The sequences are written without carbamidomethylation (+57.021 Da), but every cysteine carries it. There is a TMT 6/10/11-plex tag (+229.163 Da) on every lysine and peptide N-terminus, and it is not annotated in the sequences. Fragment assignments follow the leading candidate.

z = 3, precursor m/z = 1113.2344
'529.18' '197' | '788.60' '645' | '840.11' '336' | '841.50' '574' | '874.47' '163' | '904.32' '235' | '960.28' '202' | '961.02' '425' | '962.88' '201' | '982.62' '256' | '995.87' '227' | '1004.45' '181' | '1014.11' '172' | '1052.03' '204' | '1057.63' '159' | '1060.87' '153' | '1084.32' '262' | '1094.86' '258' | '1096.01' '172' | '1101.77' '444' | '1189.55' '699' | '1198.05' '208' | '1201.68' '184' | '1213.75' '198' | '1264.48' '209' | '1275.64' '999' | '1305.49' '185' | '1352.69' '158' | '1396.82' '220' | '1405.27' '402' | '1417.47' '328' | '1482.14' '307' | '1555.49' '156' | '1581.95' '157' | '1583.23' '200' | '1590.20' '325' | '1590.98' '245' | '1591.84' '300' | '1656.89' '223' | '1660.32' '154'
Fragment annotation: 788.60 y5; 960.28 y7; 962.88 y15^2; 1198.05 y20^2; 1305.49 y22^2; 1405.27 y24^2; 529.18 b3; 1057.63 b8; 1213.75 b10; 840.11 b14^2; 904.32 b15^2; 961.02 b16^2; 1004.45 b17^2; 1060.87 b18^2; 1189.55 b20^2; 1275.64 b22^2; 1482.14 b26^2; 1052.03 b18-H2O^2; 1417.47 y11 or b25^2
Proposed peptide: NGQLSTINGVAEQDELSLQEGDLNGQK, carrying a sodium ion in place of a proton (+21.982 Da) at an undetermined site
Assignment confidence: low, 40%

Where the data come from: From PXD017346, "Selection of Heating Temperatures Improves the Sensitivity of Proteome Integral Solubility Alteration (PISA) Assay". Sample source (organism): Homo sapiens. The sample: material: cell line lysate. For digestion, trypsin was used. Run on Orbitrap Fusion, fragmented with CID. Low-resolution MS/MS; allow 0.5 m/z on fragment masses.